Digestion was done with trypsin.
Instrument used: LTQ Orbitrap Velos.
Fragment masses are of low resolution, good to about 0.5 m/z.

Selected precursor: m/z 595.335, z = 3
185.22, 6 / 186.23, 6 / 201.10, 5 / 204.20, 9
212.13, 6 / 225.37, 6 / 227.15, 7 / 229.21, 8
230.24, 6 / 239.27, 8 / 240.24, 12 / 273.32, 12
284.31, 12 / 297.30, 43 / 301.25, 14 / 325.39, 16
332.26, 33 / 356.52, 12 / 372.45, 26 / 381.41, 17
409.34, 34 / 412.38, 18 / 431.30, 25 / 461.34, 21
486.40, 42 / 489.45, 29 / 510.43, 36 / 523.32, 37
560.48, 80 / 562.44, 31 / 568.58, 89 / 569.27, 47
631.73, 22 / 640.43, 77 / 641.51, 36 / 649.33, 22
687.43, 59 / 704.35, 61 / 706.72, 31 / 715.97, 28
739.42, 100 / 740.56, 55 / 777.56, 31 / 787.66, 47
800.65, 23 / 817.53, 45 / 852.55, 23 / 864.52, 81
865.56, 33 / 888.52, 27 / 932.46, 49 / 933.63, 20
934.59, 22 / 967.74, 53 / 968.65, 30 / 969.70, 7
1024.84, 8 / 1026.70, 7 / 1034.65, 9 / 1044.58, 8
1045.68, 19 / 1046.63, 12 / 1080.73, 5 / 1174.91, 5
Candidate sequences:
1. LRGEIAVLDIQDEKGK - 99%
Modifications: none
Elemental formula: C77H134N22O26
Bonds covered: 9 of 15
Measured neutral mass: 1782.983 Da
Ion assignments:
y2 204.20
y3 332.26
y7²⁺ 409.34
y4 461.34
y9²⁺ 523.32
b5 569.27
b6 640.43
b6 M+1 641.51
y6 704.35
b7 739.42
b7 M+1 740.56
y7 817.53
b8 852.55
y8 932.46
y8 M+1 933.63
y9 1045.68
y9 M+1 1046.63
b10 1080.73